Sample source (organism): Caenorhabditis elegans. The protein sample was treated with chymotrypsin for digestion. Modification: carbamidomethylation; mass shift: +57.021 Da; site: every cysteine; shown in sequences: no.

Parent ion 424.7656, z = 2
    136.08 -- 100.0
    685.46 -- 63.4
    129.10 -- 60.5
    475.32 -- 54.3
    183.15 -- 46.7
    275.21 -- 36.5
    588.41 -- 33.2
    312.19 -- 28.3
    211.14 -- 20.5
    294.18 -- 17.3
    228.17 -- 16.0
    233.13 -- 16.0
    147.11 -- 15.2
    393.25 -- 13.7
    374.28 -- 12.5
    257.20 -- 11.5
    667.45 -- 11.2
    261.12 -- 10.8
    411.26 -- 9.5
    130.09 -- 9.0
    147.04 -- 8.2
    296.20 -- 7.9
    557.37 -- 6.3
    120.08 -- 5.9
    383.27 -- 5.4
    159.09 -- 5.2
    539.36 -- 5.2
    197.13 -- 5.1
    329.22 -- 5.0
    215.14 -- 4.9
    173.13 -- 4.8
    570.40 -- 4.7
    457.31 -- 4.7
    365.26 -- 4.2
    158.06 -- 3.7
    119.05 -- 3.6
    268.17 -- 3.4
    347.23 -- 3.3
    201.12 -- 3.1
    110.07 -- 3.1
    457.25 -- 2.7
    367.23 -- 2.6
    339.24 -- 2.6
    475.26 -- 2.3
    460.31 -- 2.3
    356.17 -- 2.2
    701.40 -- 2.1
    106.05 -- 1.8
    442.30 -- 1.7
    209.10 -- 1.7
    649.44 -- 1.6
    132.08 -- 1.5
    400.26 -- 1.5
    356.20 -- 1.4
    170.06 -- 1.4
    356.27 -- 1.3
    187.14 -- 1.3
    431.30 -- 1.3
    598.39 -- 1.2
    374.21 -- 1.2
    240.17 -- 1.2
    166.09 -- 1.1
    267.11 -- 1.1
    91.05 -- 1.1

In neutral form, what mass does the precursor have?
847.517 Da, which is the difference m/z − 1.00728 multiplied by 2.

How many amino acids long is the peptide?
Length: 7 residues.

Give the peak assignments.
y(1)-H2O 129.10; y(1)-NH3 130.09; immonium Y 136.08; y(1) 147.11; int. TV-CO 173.13; int. PI-CO 183.15; int. IT-CO 187.14; int. IT-H2O 197.13; int. TV 201.12; int. PI 211.14; int. IT 215.14; int. VK 228.17; a(2) 233.13; y(2)-H2O 257.20; b(2) 261.12; y(2) 275.21; int. PIT-H2O 294.18; int. PIT 312.19; int. TVK 329.22; b(3)-H2O 356.20; y(3)-H2O 356.27; b(3) 374.21; y(3) 374.28; int. PITV 411.26; int. ITVK 442.30; b(4)-H2O 457.25; y(4)-H2O 457.31; b(4) 475.26; y(4) 475.32; int. PITVK 539.36; y(5)-H2O 570.40; y(5) 588.41; y(6)-H2O 667.45; y(6) 685.46

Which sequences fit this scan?
YPITVKK (prob. 99%)

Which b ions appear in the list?
b2, b3 and b4.

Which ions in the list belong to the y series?
y1, y2, y3, y4, y5 and y6.

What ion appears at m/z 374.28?
For m/z 374.28, the assignment is y(3): the last 3 residues (VKK), charge 1+.

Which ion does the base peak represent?
The signal at m/z 136.08 is annotated immonium Y: the immonium ion of tyrosine.